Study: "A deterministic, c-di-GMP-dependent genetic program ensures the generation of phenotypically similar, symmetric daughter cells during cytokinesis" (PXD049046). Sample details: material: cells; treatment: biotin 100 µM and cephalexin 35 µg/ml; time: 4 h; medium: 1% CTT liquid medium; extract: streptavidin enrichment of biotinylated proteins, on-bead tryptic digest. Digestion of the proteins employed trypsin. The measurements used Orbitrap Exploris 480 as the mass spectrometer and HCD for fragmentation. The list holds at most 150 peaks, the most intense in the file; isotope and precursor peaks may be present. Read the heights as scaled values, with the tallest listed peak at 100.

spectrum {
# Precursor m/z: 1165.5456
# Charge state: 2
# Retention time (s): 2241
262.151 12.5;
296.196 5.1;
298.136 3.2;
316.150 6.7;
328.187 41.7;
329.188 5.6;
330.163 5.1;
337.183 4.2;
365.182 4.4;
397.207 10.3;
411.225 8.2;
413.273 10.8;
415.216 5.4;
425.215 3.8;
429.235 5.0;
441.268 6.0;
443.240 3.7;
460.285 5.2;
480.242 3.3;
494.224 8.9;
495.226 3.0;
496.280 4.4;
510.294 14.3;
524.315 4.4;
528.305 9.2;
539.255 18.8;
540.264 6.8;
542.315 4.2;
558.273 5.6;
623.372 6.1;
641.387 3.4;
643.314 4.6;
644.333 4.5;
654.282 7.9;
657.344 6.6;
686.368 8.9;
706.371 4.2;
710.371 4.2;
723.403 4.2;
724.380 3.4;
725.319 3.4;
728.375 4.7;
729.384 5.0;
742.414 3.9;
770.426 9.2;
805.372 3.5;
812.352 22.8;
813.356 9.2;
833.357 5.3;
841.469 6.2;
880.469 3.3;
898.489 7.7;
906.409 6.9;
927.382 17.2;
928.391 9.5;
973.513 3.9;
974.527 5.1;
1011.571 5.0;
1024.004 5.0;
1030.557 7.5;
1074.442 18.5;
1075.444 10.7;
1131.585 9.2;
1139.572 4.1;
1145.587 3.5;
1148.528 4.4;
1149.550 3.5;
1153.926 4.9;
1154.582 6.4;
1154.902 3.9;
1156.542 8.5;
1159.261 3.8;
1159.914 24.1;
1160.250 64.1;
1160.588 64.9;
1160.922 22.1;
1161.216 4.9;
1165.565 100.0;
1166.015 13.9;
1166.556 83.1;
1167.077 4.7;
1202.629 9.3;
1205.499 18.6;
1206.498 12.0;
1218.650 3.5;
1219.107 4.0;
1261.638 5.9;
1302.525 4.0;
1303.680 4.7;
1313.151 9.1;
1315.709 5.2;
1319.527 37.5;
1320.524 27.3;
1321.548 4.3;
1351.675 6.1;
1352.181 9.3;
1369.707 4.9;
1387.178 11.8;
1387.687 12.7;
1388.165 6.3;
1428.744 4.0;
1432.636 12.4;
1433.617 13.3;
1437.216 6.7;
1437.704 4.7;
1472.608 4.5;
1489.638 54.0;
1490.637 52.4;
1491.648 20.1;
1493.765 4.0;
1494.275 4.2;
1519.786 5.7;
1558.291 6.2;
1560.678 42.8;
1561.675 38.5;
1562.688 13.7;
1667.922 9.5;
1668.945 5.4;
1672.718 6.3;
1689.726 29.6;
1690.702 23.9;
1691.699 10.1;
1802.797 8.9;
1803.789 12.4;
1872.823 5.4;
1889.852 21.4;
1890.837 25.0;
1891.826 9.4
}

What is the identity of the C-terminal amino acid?
Arginine, i.e. R.

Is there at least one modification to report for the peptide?
No modification to report.

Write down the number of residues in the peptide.
A total of 21 residues.

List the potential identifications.
LVDISLEAGLNMFDSADNYSR (good, 90%)

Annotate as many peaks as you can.
  262.151 y2+
  316.150 internal DIS
  328.187 b3+
  329.188 b3+ iso1
  330.163 internal SLE
  413.273 a4+
  415.216 internal VDIS
  425.215 y3+
  429.235 internal DISL
  441.268 b4+
  510.294 b5-H2O+
  528.305 b5+
  539.255 y4+
  540.264 y4+ iso1
  623.372 b6-H2O+
  641.387 b6+
  654.282 y5+
  725.319 y6+
  770.426 b7+
  812.352 y7+
  813.356 y7+ iso1
  841.469 b8+
  880.469 b9-H2O+
  898.489 b9+
  927.382 y8+
  928.391 y8+ iso1
  1011.571 b10+
  1074.442 y9+
  1075.444 y9+ iso1
  1156.542 prec-H2O++
  1205.499 y10+
  1206.498 y10+ iso1
  1302.525 y11-NH3+
  1319.527 y11+
  1320.524 y11+ iso1
  1432.636 y12+
  1472.608 y13-NH3+
  1489.638 y13+
  1490.637 y13+ iso1
  1491.648 y13+ iso2
  1560.678 y14+
  1561.675 y14+ iso1
  1562.688 y14+ iso2
  1672.718 y15-NH3+
  1689.726 y15+
  1802.797 y16+
  1803.789 y16+ iso1
  1872.823 y17-NH3+
  1889.852 y17+